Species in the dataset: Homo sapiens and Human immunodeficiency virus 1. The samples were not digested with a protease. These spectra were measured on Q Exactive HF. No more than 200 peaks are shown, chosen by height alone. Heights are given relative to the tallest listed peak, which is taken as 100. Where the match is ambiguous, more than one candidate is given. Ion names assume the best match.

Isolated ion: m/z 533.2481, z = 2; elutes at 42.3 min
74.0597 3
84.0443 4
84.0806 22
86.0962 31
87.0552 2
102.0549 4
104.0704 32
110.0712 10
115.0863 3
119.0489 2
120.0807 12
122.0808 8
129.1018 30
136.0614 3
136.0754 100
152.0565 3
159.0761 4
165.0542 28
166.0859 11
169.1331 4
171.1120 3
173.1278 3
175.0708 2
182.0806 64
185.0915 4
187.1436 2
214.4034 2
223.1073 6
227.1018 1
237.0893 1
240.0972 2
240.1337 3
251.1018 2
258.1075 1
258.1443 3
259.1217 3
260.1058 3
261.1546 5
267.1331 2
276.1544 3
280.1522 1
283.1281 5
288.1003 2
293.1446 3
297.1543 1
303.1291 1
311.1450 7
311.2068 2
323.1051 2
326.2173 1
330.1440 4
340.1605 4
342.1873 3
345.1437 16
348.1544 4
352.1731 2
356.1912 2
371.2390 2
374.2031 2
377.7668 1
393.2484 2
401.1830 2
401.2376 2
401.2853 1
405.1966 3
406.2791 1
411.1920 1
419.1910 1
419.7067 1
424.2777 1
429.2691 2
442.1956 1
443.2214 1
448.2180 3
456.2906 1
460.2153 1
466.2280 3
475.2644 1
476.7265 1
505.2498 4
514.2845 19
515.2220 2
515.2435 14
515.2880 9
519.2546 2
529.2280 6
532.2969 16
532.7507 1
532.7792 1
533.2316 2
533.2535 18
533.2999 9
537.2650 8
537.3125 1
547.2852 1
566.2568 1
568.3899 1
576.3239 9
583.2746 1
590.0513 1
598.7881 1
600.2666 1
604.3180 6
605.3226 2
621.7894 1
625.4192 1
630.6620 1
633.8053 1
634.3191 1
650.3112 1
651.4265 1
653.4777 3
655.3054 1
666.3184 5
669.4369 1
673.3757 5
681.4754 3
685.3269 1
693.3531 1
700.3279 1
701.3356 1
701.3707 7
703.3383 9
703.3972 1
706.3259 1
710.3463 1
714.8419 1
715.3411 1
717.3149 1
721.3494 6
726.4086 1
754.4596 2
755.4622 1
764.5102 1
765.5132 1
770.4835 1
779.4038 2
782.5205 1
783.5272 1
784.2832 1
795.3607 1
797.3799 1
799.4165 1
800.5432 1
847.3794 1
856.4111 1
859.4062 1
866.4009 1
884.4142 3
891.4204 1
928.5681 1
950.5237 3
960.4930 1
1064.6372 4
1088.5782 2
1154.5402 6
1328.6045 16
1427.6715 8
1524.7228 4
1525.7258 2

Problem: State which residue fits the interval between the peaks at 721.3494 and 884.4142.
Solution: Observed 163.0648, residue mass 163.0633, matched to tyrosine (Y).

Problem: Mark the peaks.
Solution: 84.0806 imm K-NH3, 136.0754 imm Y, 175.0708 b2, 182.0806 y1, 330.1440 internal-PSY-H2O, 345.1437 y2, 348.1544 internal-PSY, 352.1731 b7-H2O 2+, 419.1910 internal-YAPS, 448.2180 b4-H2O, 466.2280 b4, 519.2546 b5-H2O, 529.2280 y4, 537.2650 b5, 600.2666 y5, 634.3191 b6, 693.3531 a7, 703.3383 b7-H2O, 721.3494 b7, 866.4009 b8-H2O, 884.4142 b8, 891.4204 y7

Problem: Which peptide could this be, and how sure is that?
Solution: SSKYAPSYY
Confidence in the match: confident, 99%

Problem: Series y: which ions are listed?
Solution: y1, y2, y4, y5 and y7.

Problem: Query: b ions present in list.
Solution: b2, b4, b5, b6, b7 and b8.